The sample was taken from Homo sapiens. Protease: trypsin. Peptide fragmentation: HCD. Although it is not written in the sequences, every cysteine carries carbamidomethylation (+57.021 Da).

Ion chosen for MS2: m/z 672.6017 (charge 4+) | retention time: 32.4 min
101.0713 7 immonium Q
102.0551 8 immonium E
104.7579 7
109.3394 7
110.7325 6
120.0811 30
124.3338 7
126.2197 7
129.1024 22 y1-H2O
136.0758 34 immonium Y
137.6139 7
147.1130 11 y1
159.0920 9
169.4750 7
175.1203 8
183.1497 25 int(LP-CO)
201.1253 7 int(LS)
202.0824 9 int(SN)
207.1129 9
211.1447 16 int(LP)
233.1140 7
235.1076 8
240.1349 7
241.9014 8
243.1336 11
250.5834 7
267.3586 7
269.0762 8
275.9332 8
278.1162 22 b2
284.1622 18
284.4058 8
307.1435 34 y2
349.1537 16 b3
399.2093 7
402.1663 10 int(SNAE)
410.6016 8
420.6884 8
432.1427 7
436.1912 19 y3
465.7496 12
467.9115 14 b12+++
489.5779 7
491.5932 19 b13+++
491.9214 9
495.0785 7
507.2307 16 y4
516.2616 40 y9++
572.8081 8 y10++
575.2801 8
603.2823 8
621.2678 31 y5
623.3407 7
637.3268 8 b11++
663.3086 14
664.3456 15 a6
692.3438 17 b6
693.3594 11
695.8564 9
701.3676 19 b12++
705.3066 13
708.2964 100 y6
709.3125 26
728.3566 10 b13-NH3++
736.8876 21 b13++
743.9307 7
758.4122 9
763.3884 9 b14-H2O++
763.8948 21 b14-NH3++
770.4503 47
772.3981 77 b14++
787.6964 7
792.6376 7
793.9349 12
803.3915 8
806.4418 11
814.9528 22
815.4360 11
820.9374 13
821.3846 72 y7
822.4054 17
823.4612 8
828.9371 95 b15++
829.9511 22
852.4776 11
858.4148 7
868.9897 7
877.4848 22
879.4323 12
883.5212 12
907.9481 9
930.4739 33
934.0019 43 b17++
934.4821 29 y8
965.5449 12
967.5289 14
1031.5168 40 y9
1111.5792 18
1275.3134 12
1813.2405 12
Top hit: YNANKTPDKLQQAALPLLSNAECK (99%)
Theoretical neutral mass: 2686.3749 Da
Intensity explained: 56%
Precursor neutral mass: 2686.378 Da
Order not fixed by the main ion series: Y1-N2, N4-T6, P7-Q11